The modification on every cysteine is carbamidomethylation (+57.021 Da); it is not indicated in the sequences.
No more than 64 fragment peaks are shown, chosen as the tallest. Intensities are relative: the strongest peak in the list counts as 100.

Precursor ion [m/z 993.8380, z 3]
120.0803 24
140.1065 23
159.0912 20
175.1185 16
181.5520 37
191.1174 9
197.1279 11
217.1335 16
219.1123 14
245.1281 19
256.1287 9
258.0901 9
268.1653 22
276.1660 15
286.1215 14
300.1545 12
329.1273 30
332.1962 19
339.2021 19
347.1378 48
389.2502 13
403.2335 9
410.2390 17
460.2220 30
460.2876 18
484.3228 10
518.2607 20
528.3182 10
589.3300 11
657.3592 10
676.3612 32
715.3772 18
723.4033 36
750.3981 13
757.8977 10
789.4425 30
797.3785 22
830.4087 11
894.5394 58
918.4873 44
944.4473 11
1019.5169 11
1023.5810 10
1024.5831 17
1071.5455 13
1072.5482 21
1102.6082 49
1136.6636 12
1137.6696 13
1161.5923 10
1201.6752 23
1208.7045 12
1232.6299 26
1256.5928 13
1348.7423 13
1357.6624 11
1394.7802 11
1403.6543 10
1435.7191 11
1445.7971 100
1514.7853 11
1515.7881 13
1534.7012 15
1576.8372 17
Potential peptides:
* CSVLPLSQNQEFMPFVK(prop)ELSEALTR [0.90]
PTMs: propionylation on K17
Formula: C132H211N33O41S2
Calculated monoisotopic mass: 2978.4882 Da
Precursor mass error: +1.3 ppm
Share of listed intensity explained: 51%
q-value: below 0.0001
Protein's organism: Homo sapiens
Stretches of unproven order: C1-V3, P5-E11
Fragment assignments: {"imm F": 120.0803, "y1": 175.1185, "PF-CO internal": 217.1335, "PF internal": 245.1281, "y2": 276.1660, "b3-H2O": 329.1273, "b3": 347.1378, "y3": 389.2502, "b4": 460.2220, "y4": 460.2876, "PFVK(prop) internal": 528.3182, "y5": 589.3300, "PFVK(prop)E internal": 657.3592, "y6": 676.3612, "y12++": 723.4033, "y7": 789.4425, "y8": 918.4873, "y9": 1102.6082, "y10": 1201.6752, "b11": 1256.5928, "y11": 1348.7423, "b12": 1403.6543, "y12": 1445.7971, "b13": 1534.7012, "y13": 1576.8372}

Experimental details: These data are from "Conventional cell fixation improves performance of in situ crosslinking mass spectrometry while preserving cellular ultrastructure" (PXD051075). The study's record names Escherichia coli and Homo sapiens. The sample: strain: A549; material: cells; treatment: no fixation; dose: 1 mM labeling reagent; time: 30 min labeling; medium: Ham's F-12K with 10% FBS. The proteins were cleaved with trypsin. Measured on Orbitrap Eclipse (HCD).